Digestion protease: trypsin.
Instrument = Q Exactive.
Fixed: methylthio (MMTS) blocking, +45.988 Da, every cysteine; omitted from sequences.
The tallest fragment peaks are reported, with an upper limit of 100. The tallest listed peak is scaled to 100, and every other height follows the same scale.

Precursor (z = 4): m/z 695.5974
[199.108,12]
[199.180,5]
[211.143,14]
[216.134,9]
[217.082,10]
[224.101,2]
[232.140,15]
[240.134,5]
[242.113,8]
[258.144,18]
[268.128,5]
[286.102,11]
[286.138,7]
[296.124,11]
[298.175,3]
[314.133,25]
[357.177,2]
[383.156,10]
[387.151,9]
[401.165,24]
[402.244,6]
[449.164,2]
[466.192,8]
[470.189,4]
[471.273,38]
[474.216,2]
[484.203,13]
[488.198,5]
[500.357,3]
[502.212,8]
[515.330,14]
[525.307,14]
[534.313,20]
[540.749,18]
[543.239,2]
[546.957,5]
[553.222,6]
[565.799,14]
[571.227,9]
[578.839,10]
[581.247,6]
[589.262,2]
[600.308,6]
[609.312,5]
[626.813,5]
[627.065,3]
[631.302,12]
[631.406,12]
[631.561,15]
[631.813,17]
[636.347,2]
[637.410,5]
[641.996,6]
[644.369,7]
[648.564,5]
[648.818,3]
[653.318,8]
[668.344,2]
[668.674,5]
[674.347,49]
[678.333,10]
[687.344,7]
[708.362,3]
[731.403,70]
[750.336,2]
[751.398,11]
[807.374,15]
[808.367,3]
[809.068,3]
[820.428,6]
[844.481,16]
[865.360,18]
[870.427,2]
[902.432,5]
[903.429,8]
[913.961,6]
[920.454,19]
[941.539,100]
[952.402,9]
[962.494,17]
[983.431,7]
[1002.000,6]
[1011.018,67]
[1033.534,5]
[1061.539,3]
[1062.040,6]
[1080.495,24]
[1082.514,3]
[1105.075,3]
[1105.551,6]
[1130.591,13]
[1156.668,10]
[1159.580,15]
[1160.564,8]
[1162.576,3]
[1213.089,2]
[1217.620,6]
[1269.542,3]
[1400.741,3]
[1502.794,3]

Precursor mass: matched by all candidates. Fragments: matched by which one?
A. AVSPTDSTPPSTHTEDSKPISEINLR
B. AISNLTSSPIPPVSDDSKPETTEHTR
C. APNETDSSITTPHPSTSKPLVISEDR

The answer is AVSPTDSTPPSTHTEDSKPISEINLR, option A. Looking at matched b and y ions, we get 25 for A, 0 for B and 0 for C.

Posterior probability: 99%
Peak labels:
m/z 402.244: y3
m/z 515.330: y4
m/z 644.369: y5
m/z 731.403: y6
m/z 844.481: y7
m/z 941.539: y8
m/z 471.273: y8++
m/z 1156.668: y10
m/z 578.839: y10++
m/z 636.347: y11++
m/z 1400.741: y12
m/z 751.398: y13++
m/z 546.957: y14+++
m/z 913.961: y16++
m/z 962.494: y17++
m/z 641.996: y17+++
m/z 1011.018: y18++
m/z 674.347: y18+++
m/z 1061.539: y19++
m/z 1105.075: y20++
m/z 1162.576: y21++
m/z 1213.089: y22++
m/z 809.068: y22+++
m/z 870.427: y24+++
m/z 258.144: b3
m/z 1002.000: y18-H2O++
m/z 240.134: b3-H2O
m/z 199.108: internal PT
m/z 211.143: internal PI
m/z 216.134: internal SK
m/z 217.082: internal TD
m/z 268.128: internal SPT-H2O
m/z 286.138: internal SPT
m/z 296.124: internal PTD-H2O
m/z 298.175: internal PIS
m/z 314.133: internal PTD
m/z 357.177: internal EIN
m/z 401.165: internal SPTD
m/z 502.212: internal PTDST
m/z 1062.040: y19++ iso1